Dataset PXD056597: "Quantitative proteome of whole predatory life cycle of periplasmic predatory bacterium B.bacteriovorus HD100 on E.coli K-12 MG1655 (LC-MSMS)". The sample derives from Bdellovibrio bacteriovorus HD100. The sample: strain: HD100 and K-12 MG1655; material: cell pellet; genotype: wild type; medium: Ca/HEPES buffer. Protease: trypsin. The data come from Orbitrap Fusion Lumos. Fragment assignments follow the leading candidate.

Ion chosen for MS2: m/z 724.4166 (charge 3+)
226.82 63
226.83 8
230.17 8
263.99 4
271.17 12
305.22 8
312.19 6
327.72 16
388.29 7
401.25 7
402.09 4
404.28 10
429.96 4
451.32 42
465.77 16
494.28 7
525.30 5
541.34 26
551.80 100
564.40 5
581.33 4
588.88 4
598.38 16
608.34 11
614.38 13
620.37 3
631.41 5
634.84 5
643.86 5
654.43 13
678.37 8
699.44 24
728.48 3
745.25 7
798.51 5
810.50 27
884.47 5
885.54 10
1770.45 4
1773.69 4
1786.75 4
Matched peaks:
b7++ 551.80
y1 451.32
b2 541.34
y3 699.44
b3++ 327.72
y2 598.38
b5++ 465.77
b3 654.43
b2++ 271.17
b8++ 608.34
b1 404.28
y5 885.54
cleaved tag 305.22
b10-H2O++ 678.37
b4++ 401.25
b6++ 494.28
b9++ 643.86
y4 798.51
b9-H2O++ 634.84
Candidate peptides:
#1 (tmtpro)-VHIFEGDLASVTFK(tmtpro)	almost certain
Modifications: a TMTpro tag on the N-terminus and a TMTpro tag on K14
Molecular formula: C89[13C]14H161N19[15N]4O27
Theoretical neutral mass: 2170.2283 Da
Matched intensity: 63%
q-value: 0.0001
Protein: Ppx protein (ppx, Q6MMU8)
Location: 177-190
Protein's organism: Bdellovibrio bacteriovorus
Neutral mass: 2170.228 Da
Residues whose order the peaks leave open: none